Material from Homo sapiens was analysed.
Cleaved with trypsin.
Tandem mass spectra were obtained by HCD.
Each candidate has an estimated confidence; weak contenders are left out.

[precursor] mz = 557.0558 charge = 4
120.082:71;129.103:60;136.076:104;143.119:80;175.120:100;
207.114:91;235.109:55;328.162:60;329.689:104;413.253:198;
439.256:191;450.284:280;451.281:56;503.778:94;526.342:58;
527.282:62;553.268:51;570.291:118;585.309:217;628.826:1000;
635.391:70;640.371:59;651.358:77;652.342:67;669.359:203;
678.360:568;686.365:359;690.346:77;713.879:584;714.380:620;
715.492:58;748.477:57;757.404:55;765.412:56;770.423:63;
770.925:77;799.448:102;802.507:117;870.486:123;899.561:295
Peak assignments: 175.120: y1, 439.256: y8++, 503.778: y9++, 585.309: y10++, 628.826: y11++, 678.360: y12++, 713.879: y13++, 770.423: y14++, 686.365: b7, 799.448: b8, 870.486: b9, 669.359: y12-H2O++, 120.082: Imm-F, 136.076: Imm-Y, 714.380: y13++ M+1, 770.925: y14++ M+1
Likeliest peptide: SWKGGGIIAVSYEARAFGVTR [probable, 90%]
Modified residues: none
Molecular formula: C101H157N29O28
Calculated mass: 2224.1753 Da
Species: Homo sapiens
Precursor neutral mass: 2224.194 Da
Order not fixed by the main ion series: S1-I7, A14-T20